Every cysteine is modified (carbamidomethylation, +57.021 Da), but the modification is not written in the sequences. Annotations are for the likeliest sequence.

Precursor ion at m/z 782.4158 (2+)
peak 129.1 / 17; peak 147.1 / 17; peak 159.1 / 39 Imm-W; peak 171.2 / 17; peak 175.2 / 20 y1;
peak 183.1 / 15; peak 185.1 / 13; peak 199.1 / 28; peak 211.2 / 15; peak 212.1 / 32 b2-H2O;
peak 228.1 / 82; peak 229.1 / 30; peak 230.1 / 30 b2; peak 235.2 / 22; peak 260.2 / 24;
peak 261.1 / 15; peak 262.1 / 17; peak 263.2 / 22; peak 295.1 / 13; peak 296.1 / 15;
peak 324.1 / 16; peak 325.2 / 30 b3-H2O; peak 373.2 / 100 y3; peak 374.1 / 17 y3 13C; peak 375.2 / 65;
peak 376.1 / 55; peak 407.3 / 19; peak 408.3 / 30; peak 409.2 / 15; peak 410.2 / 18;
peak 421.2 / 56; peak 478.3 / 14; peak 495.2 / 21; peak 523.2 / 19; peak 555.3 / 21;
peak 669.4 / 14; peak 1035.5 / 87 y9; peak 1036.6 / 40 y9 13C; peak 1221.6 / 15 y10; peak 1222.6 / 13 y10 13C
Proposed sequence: QTLWPLSIHDPTR (highly likely, 90%)
Modified residues: none | Monoisotopic mass: 1562.8205 Da | Precursor error: -2.2 ppm | Intensity explained: 37% | Bonds covered: 5 of 12 | Protein match: Tumor protein p63-regulated gene 1-like protein (TPRG1L, Q5T0D9) | Residues: 44-56 | Order not fixed by the main ion series: Q1-T2, P5-D10, P11-T12

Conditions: Derived from Homo sapiens. Sample conditions: run type: fraction series; strain: HCCLM3; material: cultured cells; health: hepatocellular carcinoma; medium: DMEM with 10% fetal bovine serum; extract: whole-cell lysate tryptic peptides, high-pH reversed-phase fractionated; fraction: 1. The digestion used trypsin. MS/MS on Q Exactive HF, fragmentation by HCD. Fragment masses are of low resolution, good to about 0.5 m/z.